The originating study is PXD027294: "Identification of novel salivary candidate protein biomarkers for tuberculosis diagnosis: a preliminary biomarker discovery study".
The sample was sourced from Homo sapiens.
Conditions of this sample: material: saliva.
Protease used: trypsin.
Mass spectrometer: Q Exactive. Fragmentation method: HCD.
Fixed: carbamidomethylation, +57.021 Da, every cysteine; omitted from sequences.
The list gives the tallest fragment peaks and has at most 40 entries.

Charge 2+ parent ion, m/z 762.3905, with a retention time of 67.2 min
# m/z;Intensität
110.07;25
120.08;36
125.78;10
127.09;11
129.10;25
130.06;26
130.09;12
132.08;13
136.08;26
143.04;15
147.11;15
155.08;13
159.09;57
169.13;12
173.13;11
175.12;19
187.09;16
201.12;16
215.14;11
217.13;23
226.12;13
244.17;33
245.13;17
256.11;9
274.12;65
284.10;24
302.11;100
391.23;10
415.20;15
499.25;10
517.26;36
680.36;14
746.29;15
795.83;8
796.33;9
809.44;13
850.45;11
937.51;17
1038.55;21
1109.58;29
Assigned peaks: 120.08 immonium F, 129.10 y1-H2O, 130.09 y1-NH3, 147.11 y1, 159.09 immonium W, 173.13 internal IS-CO, 201.12 internal IS, 217.13 internal FP-CO, 244.17 y2, 245.13 internal FP, 274.12 a2, 284.10 b2-H2O, 302.11 b2, 391.23 y3, 415.20 b3, 680.36 y6, 1038.55 y10, 1109.58 y11
Leading candidate: DWIATSGISTTFPK, near certain
Mods: none | Bonds covered: 7 of 13 | Protein match: Transmembrane protease serine 11D (TMPRSS11D, O60235) | Species: Homo sapiens